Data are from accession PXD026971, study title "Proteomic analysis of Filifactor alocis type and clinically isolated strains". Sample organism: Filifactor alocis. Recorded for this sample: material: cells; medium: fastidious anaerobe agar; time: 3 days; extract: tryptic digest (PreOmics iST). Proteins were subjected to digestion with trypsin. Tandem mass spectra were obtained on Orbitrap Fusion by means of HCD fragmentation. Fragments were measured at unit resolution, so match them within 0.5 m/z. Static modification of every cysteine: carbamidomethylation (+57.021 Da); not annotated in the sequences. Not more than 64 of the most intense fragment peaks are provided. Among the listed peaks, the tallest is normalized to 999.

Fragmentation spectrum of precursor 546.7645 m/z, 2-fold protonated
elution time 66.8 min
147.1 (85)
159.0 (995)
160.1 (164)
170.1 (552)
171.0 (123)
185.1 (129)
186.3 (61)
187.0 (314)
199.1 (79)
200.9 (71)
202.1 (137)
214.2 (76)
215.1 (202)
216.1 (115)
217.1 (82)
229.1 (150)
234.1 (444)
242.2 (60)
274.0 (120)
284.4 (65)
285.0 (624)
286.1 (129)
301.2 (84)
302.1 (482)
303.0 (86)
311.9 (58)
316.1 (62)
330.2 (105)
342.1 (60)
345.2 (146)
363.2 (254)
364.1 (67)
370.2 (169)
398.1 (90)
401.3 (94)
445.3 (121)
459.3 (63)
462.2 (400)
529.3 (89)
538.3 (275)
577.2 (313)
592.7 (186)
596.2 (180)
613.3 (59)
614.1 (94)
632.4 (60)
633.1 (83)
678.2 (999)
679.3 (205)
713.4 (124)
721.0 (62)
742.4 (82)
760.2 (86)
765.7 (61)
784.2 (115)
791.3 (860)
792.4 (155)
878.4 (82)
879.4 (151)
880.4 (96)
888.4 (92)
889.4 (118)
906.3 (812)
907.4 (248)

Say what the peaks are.
y1+ +K = 147.1, y2+ +S = 234.1, y3+ +E = 363.2, y4+ +V = 462.2, y5+ +D = 577.2, y6+ +T = 678.2, y7+ +L = 791.3, y8+ +D = 906.3, b2+ +WD = 302.1, y3-H2O+ = 345.2, y8-H2O+ = 888.4, b5-H2O+ = 613.3, a2+ = 274.0, y3+ M+1 = 364.1, y6+ M+1 = 679.3, y7+ M+1 = 792.4, y8+ M+1 = 907.4

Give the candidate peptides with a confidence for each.
WDLTDVESK, very strong

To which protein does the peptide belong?
Lipoprotein (HMPREF0389_01610, D6GU20), residues 179 to 187.

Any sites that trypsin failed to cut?
It has none.

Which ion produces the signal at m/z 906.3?
At m/z 906.3: y8+, corresponding to the last 8 residues (DLTDVESK), charge 1+.